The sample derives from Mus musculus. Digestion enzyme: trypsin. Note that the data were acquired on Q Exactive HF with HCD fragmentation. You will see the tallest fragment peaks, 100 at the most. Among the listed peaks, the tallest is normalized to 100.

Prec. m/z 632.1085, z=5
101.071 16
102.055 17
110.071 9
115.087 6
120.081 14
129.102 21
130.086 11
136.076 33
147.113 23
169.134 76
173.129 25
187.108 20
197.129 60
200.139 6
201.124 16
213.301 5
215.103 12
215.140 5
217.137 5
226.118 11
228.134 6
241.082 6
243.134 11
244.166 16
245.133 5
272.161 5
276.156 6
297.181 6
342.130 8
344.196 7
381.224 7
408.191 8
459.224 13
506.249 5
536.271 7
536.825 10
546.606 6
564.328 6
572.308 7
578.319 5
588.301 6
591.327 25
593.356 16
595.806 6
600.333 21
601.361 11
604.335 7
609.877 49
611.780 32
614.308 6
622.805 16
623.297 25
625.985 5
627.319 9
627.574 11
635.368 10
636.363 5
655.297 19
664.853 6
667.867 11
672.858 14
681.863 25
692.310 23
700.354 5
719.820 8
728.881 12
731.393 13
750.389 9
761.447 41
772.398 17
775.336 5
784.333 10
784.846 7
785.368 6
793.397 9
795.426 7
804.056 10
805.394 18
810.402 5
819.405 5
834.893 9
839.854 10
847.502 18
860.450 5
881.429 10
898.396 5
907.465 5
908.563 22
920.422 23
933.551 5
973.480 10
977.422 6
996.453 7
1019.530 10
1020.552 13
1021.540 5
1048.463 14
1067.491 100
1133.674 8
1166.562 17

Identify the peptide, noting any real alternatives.
SALVHRYLTGTYVQEESPEDMDAGGRFK
Confidence: almost certain

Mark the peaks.
Imm-Q at 101.071, Imm-E at 102.055, Imm-H at 110.071, Imm-F at 120.081, y1-H2O+ at 129.102, y1-NH3+ at 130.086, Imm-Y at 136.076, y1+ at 147.113, a3+ at 244.166, b3+ at 272.161, internal PED at 342.130, y11+++ at 408.191, y5+ at 564.328, b11-H2O++ at 591.327, b11++ at 600.333, y11++ at 611.780, y6+ at 635.368, y12++ at 655.297, b12-H2O++ at 672.858, b12++ at 681.863, y13++ at 719.820, b13++ at 731.393, y7+ at 750.389, y14-H2O++ at 775.336, y14++ at 784.333, b14++ at 795.426, y15-NH3++ at 839.854, y8+ at 881.429, y9+ at 996.453